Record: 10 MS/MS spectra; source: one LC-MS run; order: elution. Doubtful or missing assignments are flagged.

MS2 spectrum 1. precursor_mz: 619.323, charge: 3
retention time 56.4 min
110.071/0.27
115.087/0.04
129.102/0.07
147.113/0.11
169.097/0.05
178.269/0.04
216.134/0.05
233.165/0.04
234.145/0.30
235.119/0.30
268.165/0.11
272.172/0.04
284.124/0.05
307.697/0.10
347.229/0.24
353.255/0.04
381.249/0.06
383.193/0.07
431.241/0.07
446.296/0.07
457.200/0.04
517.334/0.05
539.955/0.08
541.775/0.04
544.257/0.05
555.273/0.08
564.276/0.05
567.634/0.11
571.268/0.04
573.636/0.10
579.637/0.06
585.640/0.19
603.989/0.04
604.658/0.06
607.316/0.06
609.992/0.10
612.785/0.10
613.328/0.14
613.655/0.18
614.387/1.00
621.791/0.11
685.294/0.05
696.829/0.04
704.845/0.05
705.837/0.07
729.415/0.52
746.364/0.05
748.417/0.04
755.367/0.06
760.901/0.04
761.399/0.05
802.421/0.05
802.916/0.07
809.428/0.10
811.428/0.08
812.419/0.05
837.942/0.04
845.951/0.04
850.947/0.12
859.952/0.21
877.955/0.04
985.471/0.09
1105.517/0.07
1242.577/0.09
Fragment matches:
H immonium	110.071
y1-H2O	129.102
y1	147.113
int(PA)	169.097
y2-H2O	216.134
y2	234.145
b2	235.119
int(PAV)	268.165
int(DPA)	284.124
y6²⁺	307.697
y3	347.229
int(PAVI)	381.249
int(DPAV)	383.193
b4	431.241
y4	446.296
y5	517.334
b11-H2O²⁺	555.273
b11²⁺	564.276
y17³⁺	573.636
b12-H2O²⁺	612.785
y6	614.387
b12²⁺	621.791
b14-H2O²⁺	696.829
y14-NH3²⁺	704.845
b14²⁺	705.837
y7	729.415
b15-H2O²⁺	746.364
b15²⁺	755.367
y16-H2O²⁺	802.421
y16-H2O²⁺ iso1	802.916
y16²⁺	811.428
y17-H2O²⁺	850.947
y17²⁺	859.952
b12	1242.577
Candidate: HPPVE(-h2o)SGDTPKDPAVISK (25%); alternatively HPPVESGD(-h2o)TPKDPAVISK (20%); alternatively HPPVES(-h2o)GDTPKDPAVISK (20%); alternatively HPPVESGDT(-h2o)PKDPAVISK (15%)
Localization is not certain.

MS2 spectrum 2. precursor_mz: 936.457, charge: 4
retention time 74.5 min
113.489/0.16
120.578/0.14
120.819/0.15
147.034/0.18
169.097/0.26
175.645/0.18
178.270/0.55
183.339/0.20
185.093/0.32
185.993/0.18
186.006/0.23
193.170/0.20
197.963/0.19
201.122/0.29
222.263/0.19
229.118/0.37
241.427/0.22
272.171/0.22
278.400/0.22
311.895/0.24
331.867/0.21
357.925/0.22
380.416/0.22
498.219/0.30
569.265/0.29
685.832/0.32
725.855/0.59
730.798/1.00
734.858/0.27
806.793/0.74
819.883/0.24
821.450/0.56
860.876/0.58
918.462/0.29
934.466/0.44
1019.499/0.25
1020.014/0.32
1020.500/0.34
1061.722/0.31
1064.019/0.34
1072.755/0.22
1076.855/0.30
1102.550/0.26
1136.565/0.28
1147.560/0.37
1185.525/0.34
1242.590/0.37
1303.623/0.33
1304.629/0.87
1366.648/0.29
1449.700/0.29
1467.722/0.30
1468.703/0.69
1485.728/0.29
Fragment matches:
a2	201.122
b2	229.118
b5-H2O	498.219
y15-H2O²⁺	725.855
y15²⁺	734.858
y21²⁺	1020.014
b11	1136.565
y24²⁺	1147.560
y13	1242.590
b14	1449.700
y15	1468.703
Candidate: VEEASPPAVQQPTDPASPTVATTPEPVGSDAGDKN(-nh3)ATK (30%)

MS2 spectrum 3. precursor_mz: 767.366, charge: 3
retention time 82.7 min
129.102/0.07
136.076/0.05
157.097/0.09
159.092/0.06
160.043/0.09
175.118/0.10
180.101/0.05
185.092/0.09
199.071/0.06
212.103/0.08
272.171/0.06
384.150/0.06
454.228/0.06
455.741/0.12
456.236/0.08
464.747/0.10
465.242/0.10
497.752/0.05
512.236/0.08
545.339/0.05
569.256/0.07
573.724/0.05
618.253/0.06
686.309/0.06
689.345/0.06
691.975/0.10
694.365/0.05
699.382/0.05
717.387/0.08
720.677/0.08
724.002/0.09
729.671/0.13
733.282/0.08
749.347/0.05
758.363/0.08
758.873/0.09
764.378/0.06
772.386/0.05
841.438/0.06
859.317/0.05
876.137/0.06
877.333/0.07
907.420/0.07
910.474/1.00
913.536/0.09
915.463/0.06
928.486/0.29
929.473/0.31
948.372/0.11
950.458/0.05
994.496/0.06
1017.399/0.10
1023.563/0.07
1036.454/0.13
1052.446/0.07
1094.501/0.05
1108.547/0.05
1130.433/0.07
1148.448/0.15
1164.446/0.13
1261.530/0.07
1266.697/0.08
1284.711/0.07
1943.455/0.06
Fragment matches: no assignments
Candidate: unidentified

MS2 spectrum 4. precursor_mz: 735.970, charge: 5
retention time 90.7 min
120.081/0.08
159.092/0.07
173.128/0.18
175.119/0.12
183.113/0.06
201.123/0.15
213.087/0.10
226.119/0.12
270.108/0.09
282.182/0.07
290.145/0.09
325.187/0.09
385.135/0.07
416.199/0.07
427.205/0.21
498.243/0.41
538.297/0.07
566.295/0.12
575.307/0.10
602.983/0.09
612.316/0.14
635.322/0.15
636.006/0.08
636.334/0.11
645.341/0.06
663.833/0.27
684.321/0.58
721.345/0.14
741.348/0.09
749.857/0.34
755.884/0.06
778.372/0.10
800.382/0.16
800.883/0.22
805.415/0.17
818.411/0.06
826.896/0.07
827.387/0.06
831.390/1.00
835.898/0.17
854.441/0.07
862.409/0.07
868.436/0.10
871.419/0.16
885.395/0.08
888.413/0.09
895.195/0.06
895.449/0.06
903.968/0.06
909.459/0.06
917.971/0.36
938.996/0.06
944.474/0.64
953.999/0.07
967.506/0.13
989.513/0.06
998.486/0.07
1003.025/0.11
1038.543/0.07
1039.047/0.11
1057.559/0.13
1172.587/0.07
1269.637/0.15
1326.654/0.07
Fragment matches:
F immonium	120.081
W immonium	159.092
a2	173.128
y1	175.119
b2-H2O	183.113
b2	201.123
int(PD)	213.087
int(PQ)	226.119
int(DGP)	270.108
b3-H2O	282.182
y2	290.145
int(PQV)	325.187
int(DGPD)	385.135
y6²⁺	416.199
y3	427.205
y4	498.243
a5	538.297
b5	566.295
y10²⁺	635.322
b6-H2O	645.341
y11²⁺	663.833
y5	684.321
y12²⁺	721.345
y13-NH3²⁺	741.348
y13²⁺	749.857
b7	778.372
y14²⁺	800.382
y14²⁺ iso1	800.883
y15-H2O²⁺	826.896
y15-NH3²⁺	827.387
y6	831.390
y15²⁺	835.898
b14²⁺	854.441
y16-H2O²⁺	862.409
y16²⁺	871.419
b15-H2O²⁺	909.459
y7	944.474
y8	1057.559
y9	1172.587
y10	1269.637
y11	1326.654
Candidate: VTVEHPDKLEEK(cm)FPQVAATGDGPDIIFWAHDR (35%); alternatively VTVEHPDK(cm)LEEKFPQVAATGDGPDIIFWAHDR (35%)
Localization is not certain.

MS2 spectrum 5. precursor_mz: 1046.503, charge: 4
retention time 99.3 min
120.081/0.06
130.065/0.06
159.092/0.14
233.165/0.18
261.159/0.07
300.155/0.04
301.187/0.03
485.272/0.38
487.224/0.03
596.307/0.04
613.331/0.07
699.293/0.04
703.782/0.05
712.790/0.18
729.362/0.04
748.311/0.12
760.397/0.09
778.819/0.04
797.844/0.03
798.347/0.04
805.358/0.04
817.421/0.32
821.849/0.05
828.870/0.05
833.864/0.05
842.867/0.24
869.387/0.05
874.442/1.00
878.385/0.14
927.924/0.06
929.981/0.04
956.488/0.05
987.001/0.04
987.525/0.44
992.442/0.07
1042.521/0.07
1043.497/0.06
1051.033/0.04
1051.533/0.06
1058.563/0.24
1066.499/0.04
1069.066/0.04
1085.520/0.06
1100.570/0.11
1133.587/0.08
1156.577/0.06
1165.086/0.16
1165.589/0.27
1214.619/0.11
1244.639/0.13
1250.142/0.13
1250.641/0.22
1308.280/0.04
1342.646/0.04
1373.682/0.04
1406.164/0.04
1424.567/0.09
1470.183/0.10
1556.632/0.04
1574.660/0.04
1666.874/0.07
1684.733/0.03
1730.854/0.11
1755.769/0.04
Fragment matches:
F immonium	120.081
W immonium	159.092
a2	233.165
b2	261.159
int(AVE)	300.155
y3	301.187
y5	485.272
int(PM(ox)IE)	487.224
y6-NH3	596.307
y6	613.331
y7	760.397
b14²⁺	778.819
y8	817.421
b15-H2O²⁺	833.864
b15²⁺	842.867
y9	874.442
b16²⁺	878.385
b17²⁺	927.924
y17²⁺	929.981
y18²⁺	987.001
y10	987.525
b18²⁺	992.442
y19-NH3²⁺	1042.521
y19²⁺	1051.033
y19²⁺ iso1	1051.533
y11	1058.563
y20²⁺	1100.570
y21-NH3²⁺	1156.577
y21²⁺	1165.086
y21²⁺ iso1	1165.589
y22²⁺	1214.619
y12	1244.639
y23²⁺	1250.142
y23²⁺ iso1	1250.641
y36³⁺	1308.280
y13	1373.682
b26²⁺	1470.183
b14	1556.632
b15	1684.733
y16	1730.854
b16	1755.769
Candidate: LFPVC(cam)HDSDE(-h2o)SDTAKAVEVQNKPM(ox)IEWALGGFQPSGPK (15%); alternatively LFPVC(cam)HDSD(-h2o)ESDTAKAVEVQNKPM(ox)IEWALGGFQPSGPK (15%); alternatively LFPVC(cam)HDSDESD(-h2o)TAKAVEVQNKPM(ox)IEWALGGFQPSGPK (15%); alternatively LFPVC(cam)HDS(-h2o)DESDTAKAVEVQNKPM(ox)IEWALGGFQPSGPK (15%)
Localization is not certain.

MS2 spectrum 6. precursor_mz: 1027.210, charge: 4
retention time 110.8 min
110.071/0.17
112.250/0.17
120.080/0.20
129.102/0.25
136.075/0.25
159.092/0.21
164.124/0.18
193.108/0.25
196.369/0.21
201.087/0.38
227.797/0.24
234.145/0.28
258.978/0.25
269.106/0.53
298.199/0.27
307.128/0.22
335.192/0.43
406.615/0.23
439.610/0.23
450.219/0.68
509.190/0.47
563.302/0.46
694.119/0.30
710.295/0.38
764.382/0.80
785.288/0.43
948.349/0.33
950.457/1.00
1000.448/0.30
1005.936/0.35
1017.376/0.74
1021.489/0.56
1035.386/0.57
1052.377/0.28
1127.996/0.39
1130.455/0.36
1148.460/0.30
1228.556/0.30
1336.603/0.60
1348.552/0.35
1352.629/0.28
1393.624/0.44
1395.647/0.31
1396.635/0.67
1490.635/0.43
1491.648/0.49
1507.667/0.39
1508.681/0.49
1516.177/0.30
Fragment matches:
H immonium	110.071
F immonium	120.080
y1-H2O	129.102
Y immonium	136.075
y3-H2O²⁺	159.092
int(AE)	201.087
y2	234.145
b2	269.106
y3	335.192
y4	450.219
b9-H2O²⁺	509.190
y5	563.302
b13²⁺	710.295
y7	764.382
b7	785.288
b8	948.349
y8	950.457
b9-H2O	1017.376
y9	1021.489
b9	1035.386
b10-H2O	1130.455
b10	1148.460
y11	1336.603
b12	1348.552
y12	1393.624
b14	1490.635
b14 iso1	1491.648
y13	1507.667
y13 iso1	1508.681
Candidate: HMNADTDYSIAEAAFNKGETAM(ox)TINGPW(diox)AWSNIDTSK (85%)
Monoisotopic mass: 4104.8106 Da

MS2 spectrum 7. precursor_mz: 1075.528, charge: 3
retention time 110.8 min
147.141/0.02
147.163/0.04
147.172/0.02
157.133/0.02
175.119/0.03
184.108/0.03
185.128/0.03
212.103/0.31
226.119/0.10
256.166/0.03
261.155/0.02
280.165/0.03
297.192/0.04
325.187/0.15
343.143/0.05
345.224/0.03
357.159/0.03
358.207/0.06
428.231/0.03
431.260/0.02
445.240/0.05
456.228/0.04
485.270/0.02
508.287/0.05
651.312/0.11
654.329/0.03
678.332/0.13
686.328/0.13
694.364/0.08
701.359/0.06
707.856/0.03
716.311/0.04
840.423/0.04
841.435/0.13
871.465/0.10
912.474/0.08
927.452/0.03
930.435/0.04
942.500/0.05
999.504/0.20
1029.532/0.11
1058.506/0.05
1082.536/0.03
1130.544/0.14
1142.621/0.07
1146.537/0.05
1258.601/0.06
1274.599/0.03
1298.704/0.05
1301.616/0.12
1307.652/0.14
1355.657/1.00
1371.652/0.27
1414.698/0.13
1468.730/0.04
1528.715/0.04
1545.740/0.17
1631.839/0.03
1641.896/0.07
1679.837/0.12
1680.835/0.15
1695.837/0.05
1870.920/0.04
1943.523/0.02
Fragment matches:
a2	157.133
y1	175.119
int(PN-CO)	184.108
b2	185.128
int(PN)	212.103
int(PQ)	226.119
b3	256.166
int(PNI)	325.187
int(MPN)	343.143
y3	345.224
int(PQM)	357.159
int(IMPN)	456.228
int(K(cam)GEI)	485.270
y4	508.287
b12²⁺	651.312
y11²⁺	678.332
y5	694.364
b13²⁺	707.856
y14²⁺	840.423
y6	841.435
y7	912.474
b9	930.435
y8	999.504
y9	1130.544
y10	1258.601
b12	1301.616
y11	1355.657
b13	1414.698
y12	1468.730
b14-NH3	1528.715
b14	1545.740
y14	1679.837
y14 iso1	1680.835
Candidate: IAATMENAQK(cam)GEIMPNIPQMSAFWYAVR (50%); alternatively IAATMENAQKGE(cam)IMPNIPQMSAFWYAVR (20%)
Localization is not certain.

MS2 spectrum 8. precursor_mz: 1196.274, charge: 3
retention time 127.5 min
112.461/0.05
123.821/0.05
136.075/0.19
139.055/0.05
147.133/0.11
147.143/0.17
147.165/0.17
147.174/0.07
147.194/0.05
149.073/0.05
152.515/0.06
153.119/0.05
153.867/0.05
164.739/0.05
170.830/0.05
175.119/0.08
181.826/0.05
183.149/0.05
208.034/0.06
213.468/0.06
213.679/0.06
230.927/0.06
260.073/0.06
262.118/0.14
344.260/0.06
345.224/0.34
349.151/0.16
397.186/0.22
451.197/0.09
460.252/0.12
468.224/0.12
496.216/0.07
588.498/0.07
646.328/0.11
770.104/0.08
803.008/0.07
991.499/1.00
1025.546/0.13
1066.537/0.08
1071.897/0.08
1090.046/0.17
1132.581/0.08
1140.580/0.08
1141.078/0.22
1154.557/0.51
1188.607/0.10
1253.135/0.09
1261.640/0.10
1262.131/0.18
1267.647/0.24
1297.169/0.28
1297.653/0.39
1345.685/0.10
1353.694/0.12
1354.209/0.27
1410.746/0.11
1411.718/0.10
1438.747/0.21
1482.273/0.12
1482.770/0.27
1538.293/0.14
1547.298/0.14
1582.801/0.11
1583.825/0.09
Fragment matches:
Y immonium	136.075
y1	175.119
b3	262.118
y3	345.224
int(GGYA)	349.151
y4	460.252
a5	468.224
b5	496.216
y5	646.328
y8	991.499
y18²⁺	1090.046
y19²⁺	1140.580
y9	1154.557
y20-NH3²⁺	1188.607
y21-NH3²⁺	1253.135
y21²⁺	1261.640
y21²⁺ iso1	1262.131
y10	1267.647
y22²⁺	1297.169
y23²⁺	1353.694
b26-H2O²⁺	1411.718
y25²⁺	1438.747
y26²⁺	1482.273
y26²⁺ iso1	1482.770
Candidate: FGGYAQSGLLAEITPD(-h2o)KAFQDKLYPFTWDAVR (40%); alternatively FGGYAQSGLLAEITPDKAFQD(-h2o)KLYPFTWDAVR (40%)
Localization is not certain.

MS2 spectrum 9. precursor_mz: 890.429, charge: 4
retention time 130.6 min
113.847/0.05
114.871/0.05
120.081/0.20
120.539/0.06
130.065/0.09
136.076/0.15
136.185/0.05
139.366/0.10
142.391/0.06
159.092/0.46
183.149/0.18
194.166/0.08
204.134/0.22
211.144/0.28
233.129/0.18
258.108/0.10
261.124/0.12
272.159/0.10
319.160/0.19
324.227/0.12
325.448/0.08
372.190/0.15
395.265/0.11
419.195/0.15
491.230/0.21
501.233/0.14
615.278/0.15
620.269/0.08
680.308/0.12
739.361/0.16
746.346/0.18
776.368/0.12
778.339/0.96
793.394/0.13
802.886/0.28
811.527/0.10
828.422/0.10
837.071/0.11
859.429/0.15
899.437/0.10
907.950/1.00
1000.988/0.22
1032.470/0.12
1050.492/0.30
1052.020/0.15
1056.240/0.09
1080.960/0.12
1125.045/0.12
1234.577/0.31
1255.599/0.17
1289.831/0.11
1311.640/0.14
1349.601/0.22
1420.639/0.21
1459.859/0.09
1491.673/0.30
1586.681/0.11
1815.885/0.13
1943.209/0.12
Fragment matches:
F immonium	120.081
Y immonium	136.076
W immonium	159.092
int(PL-CO)	183.149
y2	204.134
int(PL)	211.144
int(PY-CO)	233.129
int(QE)	258.108
int(PY)	261.124
b3	272.159
y3	319.160
int(PLI)	324.227
int(PLIA)	395.265
b4	419.195
b6	680.308
y6	739.361
y14²⁺	746.346
b7-NH3	776.368
b7	793.394
y15²⁺	802.886
y22³⁺	837.071
y16²⁺	859.429
y17-NH3²⁺	899.437
y17²⁺	907.950
y18²⁺	1000.988
b9-H2O	1032.470
b9	1050.492
y20²⁺	1125.045
y11	1234.577
y12	1349.601
y13	1420.639
y14	1491.673
Candidate: SALM(ox)FNLQEPYFTWPLIAADGGYAFKYEN(deam)GK (99%)
Monoisotopic mass: 3557.6853 Da

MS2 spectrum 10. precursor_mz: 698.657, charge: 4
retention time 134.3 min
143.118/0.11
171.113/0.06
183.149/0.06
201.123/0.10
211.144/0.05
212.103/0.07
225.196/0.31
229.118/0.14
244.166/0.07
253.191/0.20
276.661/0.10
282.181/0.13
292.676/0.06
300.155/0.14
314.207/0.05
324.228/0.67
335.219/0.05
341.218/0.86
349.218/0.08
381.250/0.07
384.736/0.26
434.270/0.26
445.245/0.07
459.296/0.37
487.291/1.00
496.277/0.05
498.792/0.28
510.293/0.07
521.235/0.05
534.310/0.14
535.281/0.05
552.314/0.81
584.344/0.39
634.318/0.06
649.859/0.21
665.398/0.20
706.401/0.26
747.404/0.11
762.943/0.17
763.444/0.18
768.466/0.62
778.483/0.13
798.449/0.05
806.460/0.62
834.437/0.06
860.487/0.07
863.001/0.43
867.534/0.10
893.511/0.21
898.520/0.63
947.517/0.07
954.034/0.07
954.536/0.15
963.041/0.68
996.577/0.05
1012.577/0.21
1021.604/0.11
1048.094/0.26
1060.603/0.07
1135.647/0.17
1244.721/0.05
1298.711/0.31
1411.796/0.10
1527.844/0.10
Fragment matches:
y3²⁺	171.113
int(PI-CO)	183.149
int(LS)	201.123
int(PI)	211.144
int(PN)	212.103
a2	225.196
int(VE)	229.118
y2	244.166
b2	253.191
y5²⁺	276.661
int(PIA)	282.181
int(AVE)	300.155
int(LSL)	314.207
b3	324.228
y3	341.218
int(PIAV)	381.250
int(IAYP)	445.245
a4	459.296
b4	487.291
int(PIAVE)	510.293
int(YNKD)	521.235
y5	552.314
b5	584.344
y11²⁺	649.859
y6	665.398
y12²⁺	706.401
y13²⁺	762.943
y13²⁺ iso1	763.444
b7	768.466
y7	778.483
y14²⁺	806.460
y15²⁺	863.001
b8	867.534
y8	893.511
y16²⁺	898.520
y17-H2O²⁺	954.034
y17-NH3²⁺	954.536
y17²⁺	963.041
b9	996.577
y18²⁺	1012.577
y9	1021.604
y19²⁺	1048.094
y10	1135.647
y11	1298.711
y12	1411.796
Candidate: (+26)-LIAYPIAVEALSLIYNKDLLPNPPK (80%)

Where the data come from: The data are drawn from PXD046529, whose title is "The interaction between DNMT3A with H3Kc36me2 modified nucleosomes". The specimen is from Homo sapiens. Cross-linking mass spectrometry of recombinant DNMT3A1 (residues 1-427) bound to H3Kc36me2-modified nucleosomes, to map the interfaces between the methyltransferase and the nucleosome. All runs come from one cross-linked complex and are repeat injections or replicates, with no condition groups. DNMT3A1(1-427):H3Kc36me2 nucleosome complex cross-linked with EDC/sulfo-NHS, high-MW SDS-PAGE bands excised, trypsin digested, StageTip desalted; EASY-Spray 50 cm C18 nanoLC, Orbitrap Fusion Lumos, DDA, HCD, high/high acquisition. Experimental condition: material: recombinant DNMT3A1 (1-427) in complex with H3Kc36me2 nucleosomes; treatment: EDC/sulfo-NHS cross-linking; extract: gel bands above DNMT3A1 1-427, tryptic digest. The protein sample was treated with trypsin for digestion. Instrument | Orbitrap Fusion Lumos.